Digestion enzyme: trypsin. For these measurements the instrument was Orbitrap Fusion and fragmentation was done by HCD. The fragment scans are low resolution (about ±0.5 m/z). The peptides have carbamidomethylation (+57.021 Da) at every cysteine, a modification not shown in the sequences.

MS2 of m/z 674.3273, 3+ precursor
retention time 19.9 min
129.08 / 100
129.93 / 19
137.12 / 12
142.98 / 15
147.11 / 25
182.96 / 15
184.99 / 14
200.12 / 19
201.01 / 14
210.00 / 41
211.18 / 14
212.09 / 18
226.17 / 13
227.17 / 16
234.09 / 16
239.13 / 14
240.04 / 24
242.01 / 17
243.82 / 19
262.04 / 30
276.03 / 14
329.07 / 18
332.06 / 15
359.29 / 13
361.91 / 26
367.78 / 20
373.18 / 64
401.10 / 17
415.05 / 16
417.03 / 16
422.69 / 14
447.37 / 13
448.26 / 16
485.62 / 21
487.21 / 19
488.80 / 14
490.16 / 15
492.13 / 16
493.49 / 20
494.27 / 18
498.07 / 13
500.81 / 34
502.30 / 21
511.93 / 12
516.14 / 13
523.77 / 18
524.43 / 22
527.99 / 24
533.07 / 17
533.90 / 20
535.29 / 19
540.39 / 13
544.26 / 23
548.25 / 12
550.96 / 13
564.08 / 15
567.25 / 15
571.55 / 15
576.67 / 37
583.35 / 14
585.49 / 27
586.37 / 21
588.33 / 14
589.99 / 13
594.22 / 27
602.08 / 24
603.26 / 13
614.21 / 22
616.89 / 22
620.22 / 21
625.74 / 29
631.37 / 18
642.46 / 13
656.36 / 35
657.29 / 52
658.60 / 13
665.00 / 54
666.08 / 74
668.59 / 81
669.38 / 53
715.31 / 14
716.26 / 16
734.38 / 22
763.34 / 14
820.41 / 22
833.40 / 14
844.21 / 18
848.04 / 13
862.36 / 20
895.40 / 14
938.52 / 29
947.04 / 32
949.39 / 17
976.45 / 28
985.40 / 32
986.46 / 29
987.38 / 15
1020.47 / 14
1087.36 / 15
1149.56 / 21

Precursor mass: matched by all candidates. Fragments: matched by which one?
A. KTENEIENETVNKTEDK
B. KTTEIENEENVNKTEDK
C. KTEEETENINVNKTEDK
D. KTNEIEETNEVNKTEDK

Select A (KTENEIENETVNKTEDK).

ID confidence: 99%
Annotation:
147.11: y1
262.04: y2
492.13: y4
620.22: y5
734.38: y6
833.40: y7
947.04: y16²⁺
602.08: b5
715.31: b6
844.21: b7
422.69: b7²⁺
1087.36: b9
129.08: y1-H2O
212.09: b2-H2O
544.26: b9²⁺ or b14³⁺
668.59: p-H2O³⁺